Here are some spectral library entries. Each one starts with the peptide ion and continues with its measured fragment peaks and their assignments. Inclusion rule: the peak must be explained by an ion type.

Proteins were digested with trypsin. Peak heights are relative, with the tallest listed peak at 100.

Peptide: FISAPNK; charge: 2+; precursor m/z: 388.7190
mass=60.045, rel=2, ann=imm S | mass=70.066, rel=28, ann=imm P | mass=84.082, rel=9, ann=imm K-NH3 | mass=86.097, rel=56, ann=imm L/I | mass=120.081, rel=90, ann=imm F |
mass=129.103, rel=13, ann=y1-H2O | mass=130.087, rel=7, ann=y1-NH3 | mass=147.113, rel=11, ann=y1 | mass=184.109, rel=2, ann=internal PN-CO | mass=212.104, rel=12, ann=internal PN |
mass=233.165, rel=100, ann=a2 | mass=261.159, rel=9, ann=b2 | mass=340.198, rel=6, ann=y3-H2O | mass=341.181, rel=7, ann=y3-NH3 | mass=358.209, rel=53, ann=y3 |
mass=429.248, rel=3, ann=y4 | mass=516.278, rel=13, ann=b5
Estimated probability: 0.95

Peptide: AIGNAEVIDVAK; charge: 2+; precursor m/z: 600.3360
mass=86.096, rel=19, ann=imm L/I | mass=157.136, rel=22, ann=a2 | mass=186.086, rel=5, ann=internal NA | mass=243.111, rel=16, ann=internal GNA | mass=317.223, rel=9, ann=y3 |
mass=339.163, rel=6, ann=b4-NH3 | mass=427.233, rel=8, ann=b5 | mass=432.246, rel=18, ann=y4 | mass=539.253, rel=10, ann=b6-NH3 | mass=545.320, rel=19, ann=y5 |
mass=644.393, rel=20, ann=y6 | mass=844.479, rel=14, ann=y8 | mass=958.511, rel=9, ann=y9 | mass=982.501, rel=5, ann=b10 | mass=998.509, rel=11, ann=y10-NH3 |
mass=1015.548, rel=100, ann=y10
Estimated probability: 0.99

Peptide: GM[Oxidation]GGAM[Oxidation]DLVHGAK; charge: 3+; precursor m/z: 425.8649
mass=110.072, rel=42, ann=imm H | mass=129.102, rel=71, ann=y1-H2O | mass=130.086, rel=33, ann=y1-NH3 | mass=141.066, rel=95, ann=b2-CH4SO | mass=147.113, rel=55, ann=y1 |
mass=186.087, rel=29, ann=internal GGA | mass=205.064, rel=45, ann=b2 | mass=206.619, rel=10, ann=y4(2+) | mass=218.150, rel=8, ann=y2 | mass=266.125, rel=7, ann=internal HGA |
mass=275.171, rel=78, ann=y3 | mass=294.154, rel=6, ann=internal VHG | mass=326.143, rel=7, ann=b5-CH4SO | mass=404.531, rel=11, ann=prec-CH4SO(3+) | mass=411.729, rel=23, ann=y8-CH4SO(2+) |
mass=412.230, rel=100, ann=y4 | mass=443.726, rel=35, ann=y8(2+) | mass=447.245, rel=9, ann=y9-CH4SO(2+) | mass=479.241, rel=10, ann=y9(2+) | mass=504.268, rel=30, ann=y11-CH4SO(2+) |
mass=511.298, rel=60, ann=y5 | mass=536.259, rel=18, ann=y11(2+) | mass=588.209, rel=11, ann=b7-CH4SO | mass=624.380, rel=26, ann=y6 | mass=822.443, rel=9, ann=y8-CH4SO |
mass=886.454, rel=8, ann=y8
Estimated probability: 0.99

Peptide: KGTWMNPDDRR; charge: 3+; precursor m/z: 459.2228
mass=104.054, rel=1, ann=imm M | mass=112.087, rel=2, ann=imm R-NH3 | mass=159.092, rel=13, ann=imm W | mass=166.114, rel=33, ann=y2(2+) | mass=169.098, rel=5, ann=b2-NH3 |
mass=175.119, rel=18, ann=y1 | mass=186.124, rel=8, ann=b2 | mass=223.627, rel=62, ann=y3(2+) | mass=260.140, rel=3, ann=internal TW-CO | mass=270.145, rel=3, ann=b3-NH3 |
mass=287.171, rel=1, ann=b3 | mass=288.134, rel=4, ann=internal TW | mass=313.211, rel=2, ann=y2-H2O | mass=314.193, rel=2, ann=y2-NH3 | mass=320.664, rel=1, ann=y5-H2O(2+) |
mass=321.155, rel=1, ann=y5-NH3(2+) | mass=327.146, rel=8, ann=internal GTW-H2O | mass=328.114, rel=2, ann=internal PDD | mass=329.667, rel=6, ann=y5(2+) | mass=331.220, rel=22, ann=y2 |
mass=345.156, rel=3, ann=internal GTW | mass=386.689, rel=7, ann=y6(2+) | mass=428.237, rel=3, ann=y3-H2O | mass=429.223, rel=1, ann=y3-NH3 | mass=432.173, rel=1, ann=internal WMN |
mass=442.154, rel=1, ann=internal NPDD | mass=446.248, rel=4, ann=y3 | mass=452.209, rel=7, ann=y7(2+) | mass=453.220, rel=6, ann=prec-H2O(3+) | mass=453.549, rel=25, ann=prec-NH3(3+) |
mass=536.732, rel=1, ann=y8-NH3(2+) | mass=545.251, rel=14, ann=y8(2+) | mass=587.269, rel=4, ann=b5-NH3 | mass=595.775, rel=21, ann=y9(2+) | mass=604.293, rel=1, ann=b5 |
mass=615.278, rel=11, ann=y10-H2O(2+) | mass=615.778, rel=11, ann=y10-H2O(2+) M+1 | mass=624.284, rel=100, ann=y10(2+) | mass=640.314, rel=4, ann=y5-H2O | mass=641.301, rel=7, ann=y5-NH3 |
mass=658.328, rel=6, ann=y5 | mass=701.310, rel=1, ann=b6-NH3 | mass=718.330, rel=2, ann=b6 | mass=755.341, rel=4, ann=y6-NH3 | mass=886.378, rel=2, ann=y7-NH3 |
mass=930.415, rel=8, ann=b8
Estimated probability: 0.99